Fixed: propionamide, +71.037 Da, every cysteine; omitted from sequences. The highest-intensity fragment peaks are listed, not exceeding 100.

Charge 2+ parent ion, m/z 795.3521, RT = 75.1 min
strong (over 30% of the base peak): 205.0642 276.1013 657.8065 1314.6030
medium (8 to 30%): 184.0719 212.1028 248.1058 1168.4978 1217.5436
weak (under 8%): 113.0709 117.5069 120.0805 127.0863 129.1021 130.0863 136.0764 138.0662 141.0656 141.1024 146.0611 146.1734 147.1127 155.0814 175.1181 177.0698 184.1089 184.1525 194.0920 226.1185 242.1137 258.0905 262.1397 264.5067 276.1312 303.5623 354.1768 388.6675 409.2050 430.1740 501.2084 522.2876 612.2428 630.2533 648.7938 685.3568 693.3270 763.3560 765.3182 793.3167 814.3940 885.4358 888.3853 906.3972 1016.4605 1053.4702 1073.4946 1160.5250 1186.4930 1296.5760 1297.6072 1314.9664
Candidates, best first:
1) M(ox)GAPGSGMAEYLFDK 99%
Mass error: -0.3 ppm; Share of listed intensity explained: 84%; Cleavages seen: 13 of 14; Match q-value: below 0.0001; Neutral mass: 1588.690 Da
Peak annotations: 147.1127 y(1) | 262.1397 y(2) | 409.2050 y(3) | 522.2876 y(4) | 685.3568 y(5) | 814.3940 y(6) | 885.4358 y(7) | 1016.4605 y(8) | 1073.4946 y(9) | 1160.5250 y(10) | 1217.5436 y(11) | 1314.6030 y(12) | 657.8065 y(12)++ | 693.3270 y(13)++ | 205.0642 b(2) | 276.1013 b(3) | 430.1740 b(5) | 129.1021 y(1)-H2O | 130.0863 y(1)-NH3 | 1296.5760 y(12)-H2O | 648.7938 y(12)-H2O++ | 141.0656 b(2)-CH4SO | 212.1028 b(3)-CH4SO | 258.0905 b(3)-H2O | 177.0698 a(2) | 248.1058 a(3) | 763.3560 precursor-CH4SO++ | 127.0863 internal-PG-CO | 155.0814 internal-PG | 226.1185 internal-GAP | 242.1137 internal-PGS | 501.2084 internal-PGSGMA | 120.0805 immonium F | 136.0764 immonium Y

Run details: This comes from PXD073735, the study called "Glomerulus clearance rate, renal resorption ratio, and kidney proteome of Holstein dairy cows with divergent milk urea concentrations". The analysed material came from Bos taurus. Sample conditions: strain: German Holstein; material: kidney cortex and medulla; medium: total mixed ration, 15% crude protein. Digest: trypsin. The instrument used was Q Exactive HF.